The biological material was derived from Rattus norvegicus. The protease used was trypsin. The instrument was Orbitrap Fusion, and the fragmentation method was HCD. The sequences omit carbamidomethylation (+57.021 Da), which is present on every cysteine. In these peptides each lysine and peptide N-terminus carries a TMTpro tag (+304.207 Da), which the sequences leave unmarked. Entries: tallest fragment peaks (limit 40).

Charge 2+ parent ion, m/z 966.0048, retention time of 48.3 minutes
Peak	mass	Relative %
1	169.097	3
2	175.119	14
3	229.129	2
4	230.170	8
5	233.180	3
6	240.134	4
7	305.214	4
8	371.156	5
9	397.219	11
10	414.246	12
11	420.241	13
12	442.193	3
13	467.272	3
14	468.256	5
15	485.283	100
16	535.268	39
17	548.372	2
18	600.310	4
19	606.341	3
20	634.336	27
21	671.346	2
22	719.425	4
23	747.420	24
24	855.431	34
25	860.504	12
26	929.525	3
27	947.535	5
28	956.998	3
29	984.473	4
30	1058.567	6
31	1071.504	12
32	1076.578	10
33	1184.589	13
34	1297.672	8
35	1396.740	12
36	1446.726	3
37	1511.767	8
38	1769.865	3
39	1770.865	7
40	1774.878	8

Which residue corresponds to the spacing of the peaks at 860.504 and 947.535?
The gap comes to 87.031. The residue that fits is serine (S), residue mass 87.032.

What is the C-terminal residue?
Arginine, R.

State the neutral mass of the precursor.
Multiplying (m/z − 1.00728) by 2 gives a neutral mass of 1929.995 Da.

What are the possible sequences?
{"DDVILSEPSADAPAAR": 0.99}

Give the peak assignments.
| m/z | ion |
|---|---|
| 175.12 | y1 |
| 414.25 | y4 |
| 485.28 | y5 |
| 600.31 | y6 |
| 671.35 | y7 |
| 855.43 | y9 |
| 984.47 | y10 |
| 1071.50 | y11 |
| 1184.59 | y12 |
| 1297.67 | y13 |
| 1396.74 | y14 |
| 1511.77 | y15 |
| 420.24 | b1 |
| 535.27 | b2 |
| 634.34 | b3 |
| 747.42 | b4 |
| 860.50 | b5 |
| 947.54 | b6 |
| 1076.58 | b7 |
| 1446.73 | b11 |
| 229.13 | y2-17 |
| 397.22 | y4-17 |
| 468.26 | y5-17 |
| 929.53 | b6-18 |
| 1058.57 | b7-18 |
| 606.34 | a3 |
| 719.43 | a4 |
| 957.00 | prec-18(2+) |
| 169.10 | int. AP |
| 240.13 | int. APA |
| 371.16 | int. PSAD |
| 442.19 | int. PSADA |
| 305.21 | cleaved tag |

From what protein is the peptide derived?
Integral membrane protein 2B (Itm2b, Q5XIE8), residues 96 to 111.

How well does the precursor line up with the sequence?
The m/z should be 966.0057 in theory, so the error is -0.9 ppm.